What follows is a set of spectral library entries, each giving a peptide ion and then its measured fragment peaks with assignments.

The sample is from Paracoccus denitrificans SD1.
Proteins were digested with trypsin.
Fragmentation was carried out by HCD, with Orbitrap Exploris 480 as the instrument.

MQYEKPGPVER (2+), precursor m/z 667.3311
654.356 100 (y6)
260.106 44 (b2)
338.182 33
1074.555 28 (y9)
129.102 25
359.028 24
104.053 21 (M immonium)
782.452 18 (y7)
149.075 16
911.487 15 (y8)
175.119 15 (y1)
262.085 14
423.170 14 (b3)
97.364 14
181.061 13
537.783 12 (y9(2+))
552.214 12 (b4)
235.092 11
148.061 11
240.135 8
943.382 8
170.093 8
1007.442 8
593.306 8 (y10-H2O(2+) 13C)
1071.435 7
243.080 7 (b2-NH3)
601.812 7 (y10(2+))
582.252 7
429.088 6
592.804 6 (y10-H2O(2+))
658.312 6
293.114 6 (int. YE)
453.210 5
650.315 5
198.088 5
101.071 5 (Q immonium)
239.095 4
764.352 4
355.071 3
681.316 3
Assignment confidence: 99%

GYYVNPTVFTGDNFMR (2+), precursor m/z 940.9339
1284.605 100 (y11)
136.076 73 (Y immonium)
384.155 53 (b3)
987.435 45 (y8)
1398.647 36 (y12)
185.165 21
840.364 16 (y7)
221.092 15 (b2)
1086.504 14 (y9)
567.271 12 (y4)
213.160 11
739.318 11 (y6)
235.144 10 (int. YV-CO)
339.134 10
1103.519 10
886.394 10
642.806 9 (y11(2+))
1497.714 9 (y13)
483.223 8 (b4)
884.452 8
1114.481 8
335.135 8
1187.551 8 (y10)
377.181 8 (int. YVN)
360.156 8
273.088 8
436.222 7
453.176 7
193.097 7 (a2)
263.139 6 (int. YV)
891.368 6
1381.611 6 (y12-NH3)
552.245 6
1001.434 6
175.119 6 (y1)
1266.597 5 (y11-H2O)
1000.446 5
142.735 5
1250.501 5
1463.675 5
Assignment confidence: 99%

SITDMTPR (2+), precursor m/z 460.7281
173.128 100 (a2)
86.097 58 (L/I immonium)
720.334 48 (y6)
187.144 28 (int. IT-CO)
84.081 28
201.123 23 (b2)
129.102 22
504.259 20 (y4)
110.072 20
143.118 17
505.256 14
175.119 14 (y1)
792.424 13
70.066 13 (P immonium)
619.286 12 (y5)
765.335 10
645.353 10
72.082 10
452.250 8
87.056 8
104.053 8 (M immonium)
74.061 8 (T immonium)
136.076 8
255.145 8 (y2-NH3)
315.179 7
101.071 7
147.113 7
705.357 7
434.217 7
215.139 7 (int. IT)
750.389 6
272.172 6 (y2)
494.274 6
205.098 5
784.433 5
565.312 5
120.081 5
373.218 5 (y3)
636.347 5
158.092 5 (y1-NH3)
Assignment confidence: 99%